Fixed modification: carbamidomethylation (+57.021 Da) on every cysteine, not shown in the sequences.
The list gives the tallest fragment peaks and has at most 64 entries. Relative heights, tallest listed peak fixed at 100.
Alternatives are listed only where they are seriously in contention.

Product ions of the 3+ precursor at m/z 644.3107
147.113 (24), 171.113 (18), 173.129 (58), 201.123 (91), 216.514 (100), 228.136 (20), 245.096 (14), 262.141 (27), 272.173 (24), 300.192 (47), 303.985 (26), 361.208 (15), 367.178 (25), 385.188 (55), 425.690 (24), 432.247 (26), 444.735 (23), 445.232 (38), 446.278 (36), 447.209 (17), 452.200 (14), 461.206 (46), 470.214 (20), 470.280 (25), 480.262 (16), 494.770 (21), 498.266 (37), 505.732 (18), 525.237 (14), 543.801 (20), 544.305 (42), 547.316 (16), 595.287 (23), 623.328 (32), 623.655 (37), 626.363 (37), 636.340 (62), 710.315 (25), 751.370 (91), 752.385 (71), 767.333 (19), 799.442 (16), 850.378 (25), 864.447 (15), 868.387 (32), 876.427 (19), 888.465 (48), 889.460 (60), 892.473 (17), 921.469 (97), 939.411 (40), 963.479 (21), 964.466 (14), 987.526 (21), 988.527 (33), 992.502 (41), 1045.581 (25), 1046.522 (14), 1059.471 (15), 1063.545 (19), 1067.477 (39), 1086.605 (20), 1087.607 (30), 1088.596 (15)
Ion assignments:
- 147.113: y(1)
- 262.141: y(2)
- 361.208: y(3)
- 432.247: y(4)
- 636.340: y(6)
- 751.370: y(7)
- 864.447: y(8)
- 921.469: y(9)
- 992.502: y(10)
- 1063.545: y(11)
- 595.287: b(5)
- 710.315: b(6)
- 767.333: b(7)
- 868.387: b(8)
- 939.411: b(9)
- 470.214: b(9)^2+
- 505.732: b(10)^2+
- 1067.477: b(11)
- 367.178: y(7)-18^2+
- 1046.522: y(11)-17
- 850.378: b(8)-18
- 425.690: b(8)-18^2+
- 461.206: b(9)-18^2+
- 525.237: b(11)-18^2+
Best match: DRPPEDGTAAGLDGFAVDK - 99%
Molecular formula: C82H127N23O31
Monoisotopic mass: 1929.9068 Da
Precursor error: +1.8 ppm
Matched intensity: 38%
Cleavages seen: 13 of 18
Source protein: CKLF-like MARVEL transmembrane domain containing 5 (CMTM5, Q148C1)
Protein positions: 9-27
Protein's organism: Bos taurus
Residues whose order the peaks leave open: D1-E5, G14-F15

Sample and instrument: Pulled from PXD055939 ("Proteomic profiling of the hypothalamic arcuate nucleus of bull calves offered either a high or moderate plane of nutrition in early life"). The biological material was derived from Bos taurus. The sample: material: hypothalamic arcuate nucleus. Proteins were digested with trypsin. Run on Q Exactive HF, fragmented with HCD.